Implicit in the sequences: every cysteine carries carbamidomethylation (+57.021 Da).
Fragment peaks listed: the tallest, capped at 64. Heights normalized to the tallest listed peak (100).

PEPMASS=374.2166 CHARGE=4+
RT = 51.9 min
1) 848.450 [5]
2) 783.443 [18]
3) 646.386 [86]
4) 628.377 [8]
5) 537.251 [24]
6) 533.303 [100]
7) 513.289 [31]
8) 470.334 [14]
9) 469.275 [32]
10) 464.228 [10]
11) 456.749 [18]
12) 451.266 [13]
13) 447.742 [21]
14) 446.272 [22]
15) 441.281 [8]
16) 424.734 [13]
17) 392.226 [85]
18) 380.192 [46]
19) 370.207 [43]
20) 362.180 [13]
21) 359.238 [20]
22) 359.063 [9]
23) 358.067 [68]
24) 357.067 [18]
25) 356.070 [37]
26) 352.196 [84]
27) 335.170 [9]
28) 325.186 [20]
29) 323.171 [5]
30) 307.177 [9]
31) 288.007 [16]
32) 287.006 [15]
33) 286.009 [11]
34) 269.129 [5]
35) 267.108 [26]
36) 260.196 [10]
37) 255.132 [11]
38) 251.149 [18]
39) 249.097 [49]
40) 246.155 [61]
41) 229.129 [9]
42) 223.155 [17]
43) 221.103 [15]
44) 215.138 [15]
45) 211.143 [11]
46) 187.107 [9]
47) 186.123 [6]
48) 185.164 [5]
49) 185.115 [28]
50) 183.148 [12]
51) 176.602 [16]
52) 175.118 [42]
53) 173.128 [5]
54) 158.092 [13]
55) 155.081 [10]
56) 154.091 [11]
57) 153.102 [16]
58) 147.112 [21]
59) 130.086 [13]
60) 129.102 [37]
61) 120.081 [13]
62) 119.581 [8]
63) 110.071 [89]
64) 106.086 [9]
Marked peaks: 175.118 (y1 +R), 246.155 (y2 +A), 359.238 (y3 +L), 446.272 (y4 +S), 533.303 (y5 +S), 646.386 (y6 +L), 783.443 (y7 +H), 392.226 (y7²⁺), 456.749 (y8²⁺ +E), 513.289 (y9²⁺ +L), 186.123 (b2 +KG), 370.207 (b4 +PS), 469.275 (b5 +V), 424.734 (b8²⁺ +LEH), 158.092 (y1-NH3), 229.129 (y2-NH3), 628.377 (y6-H2O), 447.742 (y8-H2O²⁺), 352.196 (b4-H2O), 176.602 (b4-H2O²⁺), 451.266 (b5-H2O), 441.281 (a5), 155.081 (int. GP), 187.107 (int. SV), 223.155 (int. HL-CO), 249.097 (int. EH-H2O), 251.149 (int. HL), 267.108 (int. EH), 362.180 (int. LEH-H2O), 380.192 (int. LEH), 110.071 (imm(H))
Rank 1: KGPSVLEHLSSLAR, probability 0.99
PTMs: none | Precursor mass error: +0.7 ppm | Matched intensity: 66% | Bond coverage: 11 of 13 | Source protein: Dynein axonemal heavy chain 1 (DNAH1, Q9P2D7) | Organism: Homo sapiens | Measured neutral mass: 1492.837 Da | Residues whose order the peaks leave open: K1-G2, P3-S4

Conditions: Sample: Homo sapiens. Digest: trypsin. The technique used to fragment the peptides was HCD.